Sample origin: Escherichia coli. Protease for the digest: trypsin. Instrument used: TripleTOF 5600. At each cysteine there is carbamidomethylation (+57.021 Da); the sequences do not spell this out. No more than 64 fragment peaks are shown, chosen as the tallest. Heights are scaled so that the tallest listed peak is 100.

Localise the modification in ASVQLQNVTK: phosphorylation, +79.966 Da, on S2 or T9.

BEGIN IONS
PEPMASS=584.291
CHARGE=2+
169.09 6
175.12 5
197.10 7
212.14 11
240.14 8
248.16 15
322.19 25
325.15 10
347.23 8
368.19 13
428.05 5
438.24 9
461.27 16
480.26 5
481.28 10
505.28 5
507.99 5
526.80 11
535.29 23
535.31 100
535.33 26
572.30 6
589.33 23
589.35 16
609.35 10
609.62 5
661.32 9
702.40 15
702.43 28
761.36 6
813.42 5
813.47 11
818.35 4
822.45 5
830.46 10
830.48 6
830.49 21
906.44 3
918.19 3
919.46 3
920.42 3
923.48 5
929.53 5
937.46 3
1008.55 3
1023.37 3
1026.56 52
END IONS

The modification sits at S2, so the peptide is AS[+79.9663]VQLQNVTK. The assignment to S2 agrees with y4 at 461.27, y5 at 589.33 and y6 at 702.43, while the assignment to T9 does not.

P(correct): 0.99
Ions assigned: 240.14 -> b3-H3PO4; 248.16 -> y2; 347.23 -> y3; 368.19 -> b4-H3PO4; 461.27 -> y4; 481.28 -> b5-H3PO4; 535.31 -> p-H3PO4++; 572.30 -> y5-NH3; 589.33 -> y5; 702.43 -> y6; 822.45 -> b8-H3PO4; 830.48 -> y7; 920.42 -> b8; 923.48 -> b9-H3PO4; 929.53 -> y8